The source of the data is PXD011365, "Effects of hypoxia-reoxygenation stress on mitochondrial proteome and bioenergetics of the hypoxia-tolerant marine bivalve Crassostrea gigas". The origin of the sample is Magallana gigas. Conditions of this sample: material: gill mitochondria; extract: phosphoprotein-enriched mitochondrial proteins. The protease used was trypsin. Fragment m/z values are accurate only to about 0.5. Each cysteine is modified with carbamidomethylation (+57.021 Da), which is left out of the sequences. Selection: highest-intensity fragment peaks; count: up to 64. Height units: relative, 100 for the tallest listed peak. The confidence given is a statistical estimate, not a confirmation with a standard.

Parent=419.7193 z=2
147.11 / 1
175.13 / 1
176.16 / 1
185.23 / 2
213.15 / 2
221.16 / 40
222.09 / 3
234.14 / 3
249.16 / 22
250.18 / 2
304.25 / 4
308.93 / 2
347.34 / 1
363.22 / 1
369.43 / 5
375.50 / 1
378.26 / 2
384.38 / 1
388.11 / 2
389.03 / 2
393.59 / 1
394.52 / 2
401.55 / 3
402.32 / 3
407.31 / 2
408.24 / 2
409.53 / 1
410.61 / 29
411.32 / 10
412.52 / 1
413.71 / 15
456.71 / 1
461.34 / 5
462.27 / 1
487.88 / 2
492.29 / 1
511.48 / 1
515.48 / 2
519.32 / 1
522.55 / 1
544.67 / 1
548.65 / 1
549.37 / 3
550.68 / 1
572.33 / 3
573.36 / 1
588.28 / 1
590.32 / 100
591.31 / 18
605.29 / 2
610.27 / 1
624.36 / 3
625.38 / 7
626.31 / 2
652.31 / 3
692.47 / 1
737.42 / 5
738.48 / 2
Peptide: TFENISK [99%]
Precursor error: +1.0 ppm | Intensity explained: 69% | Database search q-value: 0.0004 | Observed mass: 837.424 Da | Residues whose order the peaks leave open: N4-I5, S6-K7
Peak labels: 221.16 [a2], 234.14 [y2], 249.16 [b2], 369.43 [y6++], 410.61 [prec-H2O++], 461.34 [y4], 462.27 [y4 iso1], 572.33 [y5-H2O], 573.36 [y5-H2O iso1], 590.32 [y5], 591.31 [y5 iso1], 605.29 [b5], 737.42 [y6], 738.48 [y6 iso1]